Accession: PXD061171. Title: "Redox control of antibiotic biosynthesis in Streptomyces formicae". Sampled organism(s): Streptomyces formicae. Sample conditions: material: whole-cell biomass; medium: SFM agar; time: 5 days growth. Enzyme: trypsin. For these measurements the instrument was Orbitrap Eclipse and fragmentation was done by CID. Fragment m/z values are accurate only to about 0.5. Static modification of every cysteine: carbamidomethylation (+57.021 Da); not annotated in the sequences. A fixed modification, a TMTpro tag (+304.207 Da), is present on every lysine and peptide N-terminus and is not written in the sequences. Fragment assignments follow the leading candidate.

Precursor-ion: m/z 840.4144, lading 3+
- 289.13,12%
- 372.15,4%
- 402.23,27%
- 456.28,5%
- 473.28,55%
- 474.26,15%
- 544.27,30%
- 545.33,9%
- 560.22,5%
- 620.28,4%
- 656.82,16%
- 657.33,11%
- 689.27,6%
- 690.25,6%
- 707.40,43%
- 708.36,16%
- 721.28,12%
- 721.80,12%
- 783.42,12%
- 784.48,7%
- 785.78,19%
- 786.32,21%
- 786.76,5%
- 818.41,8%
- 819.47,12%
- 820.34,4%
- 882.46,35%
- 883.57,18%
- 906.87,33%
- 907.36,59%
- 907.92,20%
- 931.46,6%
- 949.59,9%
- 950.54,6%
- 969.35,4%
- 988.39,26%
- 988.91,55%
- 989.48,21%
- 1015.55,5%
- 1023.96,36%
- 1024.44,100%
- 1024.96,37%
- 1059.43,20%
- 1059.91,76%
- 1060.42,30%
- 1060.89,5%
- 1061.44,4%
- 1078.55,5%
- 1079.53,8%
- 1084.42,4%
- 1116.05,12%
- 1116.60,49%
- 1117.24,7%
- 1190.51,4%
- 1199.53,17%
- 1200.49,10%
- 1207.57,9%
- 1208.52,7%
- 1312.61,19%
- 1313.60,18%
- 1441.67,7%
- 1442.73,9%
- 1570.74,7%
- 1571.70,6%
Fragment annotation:
ion	m/z
b14^2	1024.44
b15^2	1059.91
b12^2	907.36
b13^2	988.91
y4	473.28
y6	707.40
b4	882.46
y5	544.27
y3	402.23
b10^2	786.32
b8	1312.61
b4 iso1	883.57
b8 iso1	1313.60
b7	1199.53
y6 iso1	708.36
b8^2	656.82
y4 iso1	474.26
b9^2	721.28
y2	289.13
b3	783.42
y14^2	819.47
b16^2	1116.05
b7 iso1	1200.49
y5 iso1	545.33
y8	949.59
y10	1207.57
y7-18	818.41
b9	1441.67
b10	1570.74
y10 iso1	1208.52
b3 iso1	784.48
y8-18	931.46
b10 iso1	1571.70
y6-18	689.27
y4-17	456.28
y9	1078.55
b2	620.28
y10-17	1190.51
b6	1084.42
b5	969.35
Likeliest peptide: EWYVSDDIEELEYAALNR 99%
Formula: C107[13C]7H168N24[15N]2O38 | Mass error: +1.0 ppm | Cleavages seen: 14 of 17 | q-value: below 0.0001 | Residues the ladder does not order: E1-W2, L11-E12, N17-R18